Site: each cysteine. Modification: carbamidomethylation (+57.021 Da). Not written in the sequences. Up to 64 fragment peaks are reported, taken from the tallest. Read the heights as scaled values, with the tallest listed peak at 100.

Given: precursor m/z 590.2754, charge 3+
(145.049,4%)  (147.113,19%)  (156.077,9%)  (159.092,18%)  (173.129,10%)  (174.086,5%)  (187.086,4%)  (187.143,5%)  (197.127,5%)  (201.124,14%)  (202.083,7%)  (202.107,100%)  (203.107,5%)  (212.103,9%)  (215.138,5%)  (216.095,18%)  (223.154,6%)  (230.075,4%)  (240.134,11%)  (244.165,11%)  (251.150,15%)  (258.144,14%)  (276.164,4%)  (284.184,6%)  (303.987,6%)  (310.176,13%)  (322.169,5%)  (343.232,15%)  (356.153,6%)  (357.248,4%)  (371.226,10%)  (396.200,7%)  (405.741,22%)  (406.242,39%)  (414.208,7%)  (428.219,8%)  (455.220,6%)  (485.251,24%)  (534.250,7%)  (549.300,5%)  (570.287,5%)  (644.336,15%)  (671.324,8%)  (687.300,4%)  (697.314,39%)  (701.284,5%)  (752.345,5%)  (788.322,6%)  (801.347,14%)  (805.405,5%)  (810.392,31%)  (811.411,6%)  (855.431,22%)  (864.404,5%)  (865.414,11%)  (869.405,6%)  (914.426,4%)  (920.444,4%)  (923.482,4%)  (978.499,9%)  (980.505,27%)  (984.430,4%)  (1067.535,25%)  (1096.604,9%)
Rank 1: HLYAWNDGNQM[+15.9949]IYK [0.99]
Calculated mass: 1767.8039 Da
Bond coverage: 9 of 13
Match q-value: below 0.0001
Residues whose order the peaks leave open: H1-L2, G8-Q10, M11-I12
Peak labels:
147.11 → y1
159.09 → Imm-W
223.15 → a2
251.15 → b2
310.18 → y2
396.20 → b3-H2O
414.21 → b3
485.25 → b4
570.29 → y4
671.32 → b5
869.41 → y7
920.44 → y8-CH4SO
984.43 → y8
Further peaks fit a co-eluting peptide: ISGLIYEETR (2+), giving b2 201.12, b3 258.14, y2 276.16, b4 371.23, y4 534.25, y5 697.31, y6 810.39

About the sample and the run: The specimen is from Bos taurus. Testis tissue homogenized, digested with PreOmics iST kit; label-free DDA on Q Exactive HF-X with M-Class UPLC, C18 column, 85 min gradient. Experimental condition: material: testes parenchyma. Enzyme: trypsin. Fragmentation | HCD.